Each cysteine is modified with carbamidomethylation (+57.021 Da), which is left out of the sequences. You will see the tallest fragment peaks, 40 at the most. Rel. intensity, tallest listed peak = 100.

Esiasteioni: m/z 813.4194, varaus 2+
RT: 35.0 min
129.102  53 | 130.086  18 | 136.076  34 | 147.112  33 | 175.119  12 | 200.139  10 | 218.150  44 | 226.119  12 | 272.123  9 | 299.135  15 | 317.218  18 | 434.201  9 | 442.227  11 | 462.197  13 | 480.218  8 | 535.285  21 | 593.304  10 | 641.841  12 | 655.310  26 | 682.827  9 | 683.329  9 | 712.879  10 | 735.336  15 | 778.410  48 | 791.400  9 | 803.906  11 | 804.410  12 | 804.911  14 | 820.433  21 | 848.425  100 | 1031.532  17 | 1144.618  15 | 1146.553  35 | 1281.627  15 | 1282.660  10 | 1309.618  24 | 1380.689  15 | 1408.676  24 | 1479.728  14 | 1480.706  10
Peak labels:
| m/z | ion |
|---|---|
| 147.112 | y1 |
| 218.150 | y2 |
| 317.218 | y3 |
| 778.410 | y7 |
| 735.336 | b6 |
| 848.425 | b7 |
| 1146.553 | b10 |
| 1309.618 | b11 |
| 655.310 | b11(2+) |
| 1408.676 | b12 |
| 1479.728 | b13 |
| 129.102 | y1-H2O |
| 130.086 | y1-NH3 |
| 200.139 | y2-H2O |
| 820.433 | a7 |
| 1281.627 | a11 |
| 1380.689 | a12 |
| 804.410 | precursor-H2O(2+) |
| 804.911 | precursor-NH3(2+) |
| 299.135 | internal PSN |
| 462.197 | internal PSNY |
| 136.076 | imm(Y) |
Sequence: TRQEGYIPSNYVAK (fairly confident)
PTMs: none
Formula: C72H112N20O23
Theoretical neutral mass: 1624.8209 Da
Matched intensity: 75%
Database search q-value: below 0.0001
Precursor neutral mass: 1624.824 Da

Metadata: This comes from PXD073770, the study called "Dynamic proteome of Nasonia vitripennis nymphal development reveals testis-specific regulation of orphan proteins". Taxon: Nasonia vitripennis. Digestion enzyme: trypsin. The measurements were made on Q Exactive HF.